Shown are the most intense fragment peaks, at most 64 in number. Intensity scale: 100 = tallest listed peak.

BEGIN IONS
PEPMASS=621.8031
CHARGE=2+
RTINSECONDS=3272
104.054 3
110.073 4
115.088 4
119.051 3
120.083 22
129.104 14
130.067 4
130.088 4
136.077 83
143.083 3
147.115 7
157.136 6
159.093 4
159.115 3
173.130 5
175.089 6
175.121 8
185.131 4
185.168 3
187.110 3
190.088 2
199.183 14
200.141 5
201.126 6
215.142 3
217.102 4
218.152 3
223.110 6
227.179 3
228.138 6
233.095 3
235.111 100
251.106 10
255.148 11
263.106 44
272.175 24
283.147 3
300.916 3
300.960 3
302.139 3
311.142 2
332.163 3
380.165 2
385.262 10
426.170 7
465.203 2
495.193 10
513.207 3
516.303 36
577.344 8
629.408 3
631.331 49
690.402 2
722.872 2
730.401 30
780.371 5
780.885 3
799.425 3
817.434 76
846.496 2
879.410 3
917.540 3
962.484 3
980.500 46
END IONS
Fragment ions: 175.121 -> y1, 272.175 -> y2, 385.262 -> y3, 516.303 -> y4, 631.331 -> y5, 730.401 -> y6, 817.434 -> y7, 980.500 -> y8, 263.106 -> b2, 426.170 -> b3, 513.207 -> b4, 255.148 -> y2-NH3, 799.425 -> y7-H2O, 962.484 -> y8-H2O, 495.193 -> b4-H2O, 235.111 -> a2, 159.115 -> int SV-CO, 187.110 -> int SV, 223.110 -> int YS-CO, 233.095 -> int YS-H2O, 251.106 -> int YS, 283.147 -> int FY-CO, 302.139 -> int SVD, 311.142 -> int FY, 465.203 -> int YSVD, 104.054 -> imm M, 120.083 -> imm F, 136.077 -> imm Y
ID: N[Deamidated]FYSVDMLPR
Reliability: 98%
Other contenders: n/a
Explained intensity: 80% | Bond coverage: 8 of 9 | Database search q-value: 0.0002 | Protein's organism: Leuconostoc gasicomitatum | Observed mass: 1241.592 Da

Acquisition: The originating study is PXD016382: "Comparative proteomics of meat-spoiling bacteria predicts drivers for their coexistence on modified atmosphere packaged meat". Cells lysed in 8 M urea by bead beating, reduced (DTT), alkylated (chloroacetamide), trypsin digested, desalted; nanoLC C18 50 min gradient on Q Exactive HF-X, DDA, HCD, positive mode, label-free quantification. Proteins were subjected to digestion with trypsin. Measured on Q Exactive HF-X (HCD).